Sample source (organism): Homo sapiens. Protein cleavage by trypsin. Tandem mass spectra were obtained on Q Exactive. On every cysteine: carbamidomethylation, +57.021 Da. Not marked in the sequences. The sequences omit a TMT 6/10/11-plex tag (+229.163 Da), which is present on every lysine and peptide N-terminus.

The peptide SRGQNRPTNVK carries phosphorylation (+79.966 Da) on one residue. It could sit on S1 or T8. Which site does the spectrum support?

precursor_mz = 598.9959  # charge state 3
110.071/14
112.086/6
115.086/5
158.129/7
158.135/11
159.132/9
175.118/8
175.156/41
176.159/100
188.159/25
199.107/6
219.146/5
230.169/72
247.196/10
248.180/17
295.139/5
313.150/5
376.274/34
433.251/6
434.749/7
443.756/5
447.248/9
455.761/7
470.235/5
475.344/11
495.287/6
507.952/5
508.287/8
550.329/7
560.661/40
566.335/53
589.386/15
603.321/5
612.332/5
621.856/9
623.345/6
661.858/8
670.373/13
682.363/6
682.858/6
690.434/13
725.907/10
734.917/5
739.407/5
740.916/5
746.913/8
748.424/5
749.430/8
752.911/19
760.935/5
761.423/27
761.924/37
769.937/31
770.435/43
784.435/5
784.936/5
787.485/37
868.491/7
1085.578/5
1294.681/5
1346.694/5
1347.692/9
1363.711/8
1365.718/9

The modified residue is S1: S[Phospho]RGQNRPTNVK. Ion(s) y9++ at 621.856, y4 at 690.434 and y5 at 787.485: match for S1, no match for T8.

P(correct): 99%
Peak identities:
y1: 376.274
y2: 475.344
y3: 589.386
y4: 690.434
y5: 787.485
y9++: 621.856
b6-H3PO4++: 455.761
precursor-H3PO4+++: 566.335
Imm-R-NH3: 112.086
intact tag: 230.169